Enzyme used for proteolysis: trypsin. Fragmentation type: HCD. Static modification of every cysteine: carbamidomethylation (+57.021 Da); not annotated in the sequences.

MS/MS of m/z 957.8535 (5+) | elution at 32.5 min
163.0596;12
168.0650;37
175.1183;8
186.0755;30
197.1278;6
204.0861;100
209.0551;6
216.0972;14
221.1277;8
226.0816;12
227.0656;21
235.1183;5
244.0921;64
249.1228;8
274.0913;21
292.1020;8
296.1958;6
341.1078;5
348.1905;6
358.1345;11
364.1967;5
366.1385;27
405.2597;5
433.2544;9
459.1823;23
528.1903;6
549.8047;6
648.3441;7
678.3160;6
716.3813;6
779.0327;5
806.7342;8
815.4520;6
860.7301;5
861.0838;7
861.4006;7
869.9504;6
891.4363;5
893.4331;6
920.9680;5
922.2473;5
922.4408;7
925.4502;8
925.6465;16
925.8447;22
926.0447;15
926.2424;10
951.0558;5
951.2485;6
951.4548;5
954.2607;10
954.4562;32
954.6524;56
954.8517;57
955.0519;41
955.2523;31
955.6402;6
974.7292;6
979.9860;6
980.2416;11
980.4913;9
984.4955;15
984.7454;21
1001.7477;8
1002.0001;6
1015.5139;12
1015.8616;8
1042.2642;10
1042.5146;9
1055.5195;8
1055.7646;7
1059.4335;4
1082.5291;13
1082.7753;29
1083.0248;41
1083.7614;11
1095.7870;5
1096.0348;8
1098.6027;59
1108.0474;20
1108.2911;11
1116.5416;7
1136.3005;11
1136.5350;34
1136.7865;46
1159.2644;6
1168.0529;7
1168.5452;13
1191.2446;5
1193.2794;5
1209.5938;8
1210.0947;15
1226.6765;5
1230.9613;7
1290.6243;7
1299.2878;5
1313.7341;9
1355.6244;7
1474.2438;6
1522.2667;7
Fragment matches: no ion series assigned
Sequence: no reliable match